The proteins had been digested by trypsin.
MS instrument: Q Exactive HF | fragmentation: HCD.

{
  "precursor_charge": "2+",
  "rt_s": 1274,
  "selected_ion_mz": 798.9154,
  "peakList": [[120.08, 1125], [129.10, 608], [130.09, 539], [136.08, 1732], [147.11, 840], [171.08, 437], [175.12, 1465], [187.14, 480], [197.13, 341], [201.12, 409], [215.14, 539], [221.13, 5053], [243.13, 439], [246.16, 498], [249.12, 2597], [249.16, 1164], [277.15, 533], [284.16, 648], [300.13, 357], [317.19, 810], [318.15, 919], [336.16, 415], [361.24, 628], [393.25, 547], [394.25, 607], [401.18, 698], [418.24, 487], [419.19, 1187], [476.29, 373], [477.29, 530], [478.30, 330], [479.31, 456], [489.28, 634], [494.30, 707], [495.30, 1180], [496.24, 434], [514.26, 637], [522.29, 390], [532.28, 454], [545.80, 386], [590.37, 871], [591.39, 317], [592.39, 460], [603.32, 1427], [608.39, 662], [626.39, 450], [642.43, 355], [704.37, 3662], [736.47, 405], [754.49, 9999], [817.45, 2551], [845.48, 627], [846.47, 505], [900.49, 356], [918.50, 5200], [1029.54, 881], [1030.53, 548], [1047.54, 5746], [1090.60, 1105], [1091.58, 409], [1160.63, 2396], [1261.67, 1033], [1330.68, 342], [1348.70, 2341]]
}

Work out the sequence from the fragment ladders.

At charge 2+, a precursor m/z of 798.9154 gives a neutral mass of 1595.816 Da.

y ladder as read from the C-terminus, with water plus a proton (19.018) as the base:
y1 175.12: +156.10 = R
y2 246.16: +71.04 = A
y3 317.19: +71.03 = A
y4 418.24: +101.05 = T
y5 489.28: +71.04 = A
y6 603.32: +114.04 = N
y7 704.37: +101.05 = T
y8 817.45: +113.08 = L/I
y9 918.50: +101.05 = T
y10 1047.54: +129.04 = E
y11 1160.63: +113.09 = L/I
y12 1261.67: +101.04 = T
y13 1348.70: +87.03 = S
The whole peptide (MH+) lies 248.12 above the last y ion, matching tentatively F + T, order unknown

b ladder (N-terminus first), start = proton (1.007):
b2 249.12: +248.11 = tentatively F + T, order unknown
b3 336.16: +87.04 = S

That gives [248.11]STLETLTNATAAR; these steps do not settle the rest. Leu and Ile weigh the same, so both are written L.

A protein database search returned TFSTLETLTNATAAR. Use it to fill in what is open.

Gap 248.11 -> TF (248.116)
Calculated mass 1595.816 Da; observed 1595.816 Da.

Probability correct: 99%
Annotated peaks: 120.08: immonium F, 175.12: y1, 187.14: int. TL-CO, 197.13: int. TL-H2O, 215.14: int. TL, 221.13: a2, 243.13: int. LE, 246.16: y2, 249.12: b2, 317.19: y3, 318.15: b3-H2O, 336.16: b3, 418.24: y4, 419.19: b4-H2O, 489.28: y5, 532.28: b5-H2O, 603.32: y6, 704.37: y7, 817.45: y8, 900.49: y9-H2O, 918.50: y9, 1029.54: y10-H2O, 1030.53: y10-NH3, 1047.54: y10, 1160.63: y11, 1261.67: y12, 1348.70: y13